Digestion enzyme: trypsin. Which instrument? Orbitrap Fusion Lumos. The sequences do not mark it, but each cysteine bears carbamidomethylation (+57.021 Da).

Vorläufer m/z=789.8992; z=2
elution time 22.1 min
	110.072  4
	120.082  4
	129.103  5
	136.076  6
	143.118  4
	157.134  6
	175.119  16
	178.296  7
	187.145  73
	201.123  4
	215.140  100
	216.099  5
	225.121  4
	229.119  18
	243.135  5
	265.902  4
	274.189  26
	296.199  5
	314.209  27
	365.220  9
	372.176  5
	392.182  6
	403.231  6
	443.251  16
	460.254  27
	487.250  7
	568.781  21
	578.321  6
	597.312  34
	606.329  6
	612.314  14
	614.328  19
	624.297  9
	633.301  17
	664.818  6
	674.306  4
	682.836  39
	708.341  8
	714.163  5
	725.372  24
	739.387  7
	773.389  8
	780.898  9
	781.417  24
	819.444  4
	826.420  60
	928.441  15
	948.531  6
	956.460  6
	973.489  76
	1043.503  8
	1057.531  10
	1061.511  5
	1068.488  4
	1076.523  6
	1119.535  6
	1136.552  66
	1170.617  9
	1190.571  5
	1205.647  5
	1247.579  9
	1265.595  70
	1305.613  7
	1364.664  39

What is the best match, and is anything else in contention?
1. TLVEYFTQHGEVR [near certain, 99%]

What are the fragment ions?
215.14 b2
973.49 y8
187.15 a2
1265.60 y10
1136.55 y9
826.42 y7
1364.66 y11
682.84 y11++
597.31 y5
314.21 b3
460.25 y4
274.19 y2
725.37 y6
568.78 y9++
229.12 internal VE
633.30 y10++
175.12 y1
443.25 b4
624.30 y10-H2O++
780.90 prec-H2O++
1247.58 y10-H2O
708.34 y6-NH3
487.25 y8++
1305.61 b11
392.18 internal VEY
136.08 imm(Y)
403.23 y3
956.46 y8-NH3
296.20 b3-H2O
201.12 internal VE-CO
120.08 imm(F)
110.07 imm(H)

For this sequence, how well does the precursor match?
Compared with the calculated m/z (789.8992), the error amounts to 0.0 ppm.

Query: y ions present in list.
y1, y2, y3, y4, y5, y6, y7, y8, y9, y10 and y11.